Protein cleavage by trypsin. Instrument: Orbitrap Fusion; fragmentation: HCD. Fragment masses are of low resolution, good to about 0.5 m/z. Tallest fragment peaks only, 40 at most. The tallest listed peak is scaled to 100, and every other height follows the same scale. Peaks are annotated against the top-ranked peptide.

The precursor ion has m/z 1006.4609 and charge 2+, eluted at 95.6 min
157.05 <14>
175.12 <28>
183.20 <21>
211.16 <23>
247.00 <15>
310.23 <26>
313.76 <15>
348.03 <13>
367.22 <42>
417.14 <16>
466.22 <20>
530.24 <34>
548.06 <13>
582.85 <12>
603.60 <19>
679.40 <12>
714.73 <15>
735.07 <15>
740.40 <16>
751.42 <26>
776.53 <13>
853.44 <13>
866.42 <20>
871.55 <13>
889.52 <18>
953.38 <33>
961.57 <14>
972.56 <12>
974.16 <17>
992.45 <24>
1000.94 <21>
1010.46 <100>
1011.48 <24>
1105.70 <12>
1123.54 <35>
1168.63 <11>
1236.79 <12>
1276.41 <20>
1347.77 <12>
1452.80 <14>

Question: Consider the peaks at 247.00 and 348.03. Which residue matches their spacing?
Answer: The match is threonine (T): gap 101.03, residue mass 101.05.

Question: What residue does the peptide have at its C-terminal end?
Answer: The residue is arginine (R).

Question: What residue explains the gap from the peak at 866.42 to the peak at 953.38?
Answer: Peak-to-peak difference 86.96; matches serine (S), residue mass 87.03.

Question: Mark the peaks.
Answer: 1010.46 (y10), 1123.54 (y11), 530.24 (b5-H2O), 953.38 (y9), 175.12 (y1), 751.42 (y7), 992.45 (y10-H2O), 1011.48 (y10 isotope), 866.42 (y8), 889.52 (b8), 417.14 (b4-H2O), 247.00 (b2), 871.55 (b8-H2O), 348.03 (b3), 776.53 (b7), 1236.79 (y12)

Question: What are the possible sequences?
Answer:
- DMTSLVELIGSDGSSSEER, secure

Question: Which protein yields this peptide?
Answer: TerB family tellurite resistance protein (BK022_11495, A0A1S1P9C1), residues 87 to 105.

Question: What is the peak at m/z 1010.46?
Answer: m/z 1010.46 is labelled y10, which refers to the last 10 residues (GSDGSSSEER), charge 1+.